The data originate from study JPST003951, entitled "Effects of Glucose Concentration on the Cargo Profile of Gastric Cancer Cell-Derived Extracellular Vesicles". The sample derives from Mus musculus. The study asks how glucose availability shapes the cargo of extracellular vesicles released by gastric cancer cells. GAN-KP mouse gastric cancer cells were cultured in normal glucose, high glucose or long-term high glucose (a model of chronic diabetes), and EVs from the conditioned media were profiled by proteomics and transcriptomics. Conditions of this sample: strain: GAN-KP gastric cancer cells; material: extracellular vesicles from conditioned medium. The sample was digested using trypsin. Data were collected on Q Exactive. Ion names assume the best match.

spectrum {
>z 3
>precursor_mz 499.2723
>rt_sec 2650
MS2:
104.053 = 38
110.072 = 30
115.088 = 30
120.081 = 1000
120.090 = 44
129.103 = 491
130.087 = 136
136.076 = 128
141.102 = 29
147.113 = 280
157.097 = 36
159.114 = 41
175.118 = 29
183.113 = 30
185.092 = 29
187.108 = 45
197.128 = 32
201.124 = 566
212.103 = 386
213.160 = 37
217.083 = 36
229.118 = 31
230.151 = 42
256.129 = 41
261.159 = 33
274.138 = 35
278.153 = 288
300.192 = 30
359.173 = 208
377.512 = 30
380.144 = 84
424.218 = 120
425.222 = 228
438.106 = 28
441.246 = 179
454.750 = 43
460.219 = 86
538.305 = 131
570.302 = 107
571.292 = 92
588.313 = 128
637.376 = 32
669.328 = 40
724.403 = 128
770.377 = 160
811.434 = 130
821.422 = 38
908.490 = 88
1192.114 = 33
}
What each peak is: [(147.113, "y1 +K"), (278.153, "y2 +M"), (425.222, "y3 +F"), (538.305, "y4 +L"), (637.376, "y5 +V"), (724.403, "y6 +S"), (811.434, "y7 +S"), (908.490, "y8 +P"), (454.750, "y8^2+"), (230.151, "b2 +KT"), (441.246, "b4 +PN"), (588.313, "b5 +F"), (129.103, "y1-H2O"), (130.087, "y1-NH3"), (424.218, "b4-NH3"), (570.302, "b5-H2O"), (571.292, "b5-NH3"), (157.097, "internal PS-CO"), (159.114, "internal SV-CO"), (185.092, "internal PS"), (187.108, "internal SV"), (212.103, "internal PN"), (213.160, "internal VL"), (256.129, "internal SSV-H2O"), (261.159, "internal LF"), (274.138, "internal SSV"), (300.192, "internal SVL"), (359.173, "internal PNF"), (460.219, "internal TPNF"), (104.053, "immonium M"), (120.081, "immonium F")]
Peptide candidates:
  KTPNFPSSVLFMK [near certain, 99%]
Theoretical neutral mass: 1494.7905 Da; Error: +3.1 ppm; Intensity explained: 77%; Backbone bonds with an ion: 10 of 12; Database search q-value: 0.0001; Protein's organism: Mus musculus; Neutral mass: 1494.795 Da; Residues whose order the peaks leave open: K1-T2, P3-N4